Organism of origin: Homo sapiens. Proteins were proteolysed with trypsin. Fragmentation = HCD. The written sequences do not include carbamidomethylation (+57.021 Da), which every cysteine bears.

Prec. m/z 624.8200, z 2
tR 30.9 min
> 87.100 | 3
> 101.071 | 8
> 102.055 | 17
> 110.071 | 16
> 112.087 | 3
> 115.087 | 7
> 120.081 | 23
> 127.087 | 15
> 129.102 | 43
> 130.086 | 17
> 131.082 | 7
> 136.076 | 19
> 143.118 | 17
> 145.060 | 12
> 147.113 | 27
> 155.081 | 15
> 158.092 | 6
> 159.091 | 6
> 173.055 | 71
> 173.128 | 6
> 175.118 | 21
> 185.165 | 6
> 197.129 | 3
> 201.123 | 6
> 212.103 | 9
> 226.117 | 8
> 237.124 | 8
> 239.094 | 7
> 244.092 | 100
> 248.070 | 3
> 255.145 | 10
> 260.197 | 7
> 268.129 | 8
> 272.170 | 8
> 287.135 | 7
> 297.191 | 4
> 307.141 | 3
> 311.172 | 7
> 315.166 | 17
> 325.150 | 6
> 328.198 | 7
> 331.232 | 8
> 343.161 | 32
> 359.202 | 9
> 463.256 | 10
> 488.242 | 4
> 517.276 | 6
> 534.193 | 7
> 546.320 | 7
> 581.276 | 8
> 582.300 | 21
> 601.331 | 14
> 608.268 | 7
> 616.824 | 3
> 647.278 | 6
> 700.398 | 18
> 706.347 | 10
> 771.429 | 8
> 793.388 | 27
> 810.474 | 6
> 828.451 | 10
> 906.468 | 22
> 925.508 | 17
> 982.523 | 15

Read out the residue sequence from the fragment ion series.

Converting the precursor at m/z 624.8200 (2+) to neutral mass gives 1247.625 Da.

y series (read from the C-terminus; start 19.018, water plus a proton):
y1 147.113: +128.095 = K
y2 260.197: +113.084 = L/I
y3 331.232: +71.035 = A
y5 546.320: +215.088 = perhaps N + T, or Q + S (order unknown)
y6 706.347: +160.027 = C(+57.02)
y7 793.388: +87.041 = S
y8 906.468: +113.080 = L/I
Last y ion to whole peptide (MH+): 342.16 = perhaps R + W (order unknown)

Series: b; read from: N-terminus; start: a proton (1.007):
b? 173.055: +172.048 = perhaps D + G (order unknown)
b? 244.092: +71.037 = A
b? 343.161: +99.069 = V

Sequence with mass gaps: [172.048]AVLSC[215.088]ALK. Any L could be I.

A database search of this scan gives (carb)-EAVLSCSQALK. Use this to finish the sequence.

Gap 172.048 -> (carb)-E (172.048)
Gap 215.088 -> SQ (215.091)
The peptide's calculated mass is 1247.618 Da.

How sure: high
What each peak is:
101.071: immonium Q
102.055: immonium E
129.102: y1-H2O
130.086: y1-NH3
145.060: a1
147.113: y1
173.055: b1
173.128: int. LS-CO
201.123: int. LS
244.092: b2
248.070: int. SC
260.197: y2
287.135: int. SQA
315.166: a3
325.150: b3-H2O
331.232: y3
343.161: b3
546.320: y5
706.347: y6
793.388: y7
906.468: y8